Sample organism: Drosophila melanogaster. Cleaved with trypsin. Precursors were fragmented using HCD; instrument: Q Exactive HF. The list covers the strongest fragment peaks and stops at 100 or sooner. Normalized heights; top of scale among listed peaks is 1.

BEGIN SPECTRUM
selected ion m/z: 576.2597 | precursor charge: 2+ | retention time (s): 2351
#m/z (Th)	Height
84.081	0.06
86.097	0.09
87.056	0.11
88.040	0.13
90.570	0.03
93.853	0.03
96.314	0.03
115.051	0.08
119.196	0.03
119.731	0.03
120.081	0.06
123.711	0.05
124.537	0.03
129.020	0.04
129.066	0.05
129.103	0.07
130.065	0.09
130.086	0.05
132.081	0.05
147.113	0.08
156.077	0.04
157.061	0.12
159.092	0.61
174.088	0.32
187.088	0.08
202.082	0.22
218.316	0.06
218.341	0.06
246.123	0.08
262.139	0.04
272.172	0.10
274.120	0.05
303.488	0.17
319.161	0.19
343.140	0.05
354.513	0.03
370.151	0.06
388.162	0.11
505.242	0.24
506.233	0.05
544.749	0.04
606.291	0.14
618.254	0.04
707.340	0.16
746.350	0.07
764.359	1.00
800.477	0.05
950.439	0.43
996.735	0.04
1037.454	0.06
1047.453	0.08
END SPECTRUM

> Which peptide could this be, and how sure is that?
NSWGTTWGDK
Est. probability: 99%

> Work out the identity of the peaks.
147.113 y1; 262.139 y2; 319.161 y3; 505.242 y4; 606.291 y5; 707.340 y6; 764.359 y7; 950.439 y8; 202.082 b2; 388.162 b3; 129.103 y1-H2O; 130.086 y1-NH3; 746.350 y7-H2O; 370.151 b3-H2O; 87.056 a1; 174.088 a2; 246.123 int(SW-CO); 274.120 int(SW); 84.081 Imm-K-NH3; 88.040 Imm-D; 159.092 Imm-W

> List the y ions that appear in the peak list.
y1, y2, y3, y4, y5, y6, y7 and y8.

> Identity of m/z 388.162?
The peak at m/z 388.162 comes from b3, that is, the first 3 residues (NSW), charge 1+.

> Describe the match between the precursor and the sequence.
Calculation gives m/z 576.2594, hence an error of +0.4 ppm.